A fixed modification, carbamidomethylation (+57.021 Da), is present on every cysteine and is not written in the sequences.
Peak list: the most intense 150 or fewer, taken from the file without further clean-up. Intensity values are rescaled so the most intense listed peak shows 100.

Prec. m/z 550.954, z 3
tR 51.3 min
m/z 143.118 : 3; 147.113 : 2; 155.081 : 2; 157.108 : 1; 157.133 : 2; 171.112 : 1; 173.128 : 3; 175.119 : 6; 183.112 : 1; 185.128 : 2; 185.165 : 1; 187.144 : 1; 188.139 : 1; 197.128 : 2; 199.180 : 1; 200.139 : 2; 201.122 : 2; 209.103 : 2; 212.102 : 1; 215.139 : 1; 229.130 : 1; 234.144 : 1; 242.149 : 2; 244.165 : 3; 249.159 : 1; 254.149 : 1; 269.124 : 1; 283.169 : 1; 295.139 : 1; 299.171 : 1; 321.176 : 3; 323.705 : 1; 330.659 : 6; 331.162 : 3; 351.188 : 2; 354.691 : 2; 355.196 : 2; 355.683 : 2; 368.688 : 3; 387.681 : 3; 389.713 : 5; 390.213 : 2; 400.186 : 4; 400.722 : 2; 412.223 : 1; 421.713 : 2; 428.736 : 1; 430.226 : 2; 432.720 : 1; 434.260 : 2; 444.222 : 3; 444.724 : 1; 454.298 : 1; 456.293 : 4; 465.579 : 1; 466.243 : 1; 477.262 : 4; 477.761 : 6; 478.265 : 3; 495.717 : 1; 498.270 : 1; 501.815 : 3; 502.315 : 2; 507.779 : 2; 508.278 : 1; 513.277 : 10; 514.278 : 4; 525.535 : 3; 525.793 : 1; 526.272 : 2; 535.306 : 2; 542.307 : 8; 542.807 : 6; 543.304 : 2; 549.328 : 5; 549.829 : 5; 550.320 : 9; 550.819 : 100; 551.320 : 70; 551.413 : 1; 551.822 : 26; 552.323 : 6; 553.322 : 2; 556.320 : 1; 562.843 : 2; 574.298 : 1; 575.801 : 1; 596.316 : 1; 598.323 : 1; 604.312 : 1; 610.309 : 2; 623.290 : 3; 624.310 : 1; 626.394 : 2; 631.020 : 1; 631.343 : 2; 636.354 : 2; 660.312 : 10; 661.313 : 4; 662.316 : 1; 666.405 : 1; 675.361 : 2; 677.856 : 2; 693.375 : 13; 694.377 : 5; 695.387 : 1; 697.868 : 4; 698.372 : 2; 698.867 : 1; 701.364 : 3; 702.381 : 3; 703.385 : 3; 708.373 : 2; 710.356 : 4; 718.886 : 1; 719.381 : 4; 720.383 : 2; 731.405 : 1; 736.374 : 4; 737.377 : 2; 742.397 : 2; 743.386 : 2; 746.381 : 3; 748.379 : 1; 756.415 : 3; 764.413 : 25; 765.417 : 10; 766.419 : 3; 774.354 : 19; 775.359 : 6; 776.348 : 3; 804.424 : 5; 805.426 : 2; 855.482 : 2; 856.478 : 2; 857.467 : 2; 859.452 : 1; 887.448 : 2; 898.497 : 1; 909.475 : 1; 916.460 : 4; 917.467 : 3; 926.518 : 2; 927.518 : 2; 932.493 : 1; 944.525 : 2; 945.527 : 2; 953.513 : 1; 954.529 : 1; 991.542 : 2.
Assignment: RQDLM[Oxidation]NIAGTTLSSK
P(correct): 0.99
Modifications: oxidation on M5
Chemical formula: C67H119N21O25S
Matched intensity: 25%
Protein match: T-complex protein 1 subunit beta (CCT2, P78371)
Protein positions: 156-170
Species: Homo sapiens
Residues whose order the peaks leave open: R1-L4
Annotation: y(1)+ 147.113 | y(2)+ 234.144 | int(IAG) 242.149 | int(NIA) 299.171 | y(3)+ 321.176 | b(5)++ 330.659 | int(AGTT) 331.162 | b(6)++ 387.681 | y(4)+ 434.260 | b(7)++ 444.222 | b(7)++ 13C 444.724 | b(4)+ 513.277 | b(4)+ 13C 514.278 | y(5)+ 535.306 | b(5)-CH4SO+ 596.316 | y(6)+ 636.354 | b(5)+ 660.312 | b(5)+ 13C 661.313 | b(5)+ 13C2 662.316 | y(7)-H2O+ 675.361 | y(7)+ 693.375 | y(7)+ 13C 694.377 | b(6)-CH4SO+ 710.356 | y(8)+ 764.413 | y(8)+ 13C 765.417 | y(8)+ 13C2 766.419 | b(6)+ 774.354 | b(6)+ 13C 775.359 | y(10)+ 991.542

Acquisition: Species: Homo sapiens. Recorded for this sample: strain: NB4; material: cells; medium: RPMI-1640; method: label-free nanoLC-MS/MS, Q Exactive, Top10 HCD. How were the ions fragmented? By HCD.